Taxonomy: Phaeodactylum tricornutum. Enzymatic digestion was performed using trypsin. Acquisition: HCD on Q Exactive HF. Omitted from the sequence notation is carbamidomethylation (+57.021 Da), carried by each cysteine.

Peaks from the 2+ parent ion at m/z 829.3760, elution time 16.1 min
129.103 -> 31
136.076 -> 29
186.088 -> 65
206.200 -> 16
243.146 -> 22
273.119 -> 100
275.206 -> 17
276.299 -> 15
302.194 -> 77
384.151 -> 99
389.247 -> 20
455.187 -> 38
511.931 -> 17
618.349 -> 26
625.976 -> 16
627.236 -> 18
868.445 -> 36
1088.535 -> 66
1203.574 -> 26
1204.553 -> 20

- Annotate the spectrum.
  275.21 y2 +KK
389.25 y3 +N
618.35 y6 +SAA
868.45 y8 +SY
1088.54 y10 +GY
1203.57 y11 +D
384.15 b4
455.19 b5 +A
627.24 b7 +DG
129.10 y1-H2O
186.09 internal-GQ
243.15 internal-NK
273.12 internal-SGQ
136.08 immonium Y

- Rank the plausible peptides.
  [Gln->pyro-Glu]-QSGQADGYSYSAANKK (confident)

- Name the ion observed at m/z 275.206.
  m/z 275.206 = y2; the last 2 residues (KK), charge 1+.

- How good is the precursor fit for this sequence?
  The calculated m/z comes out at 829.3763, for an error of -0.3 ppm.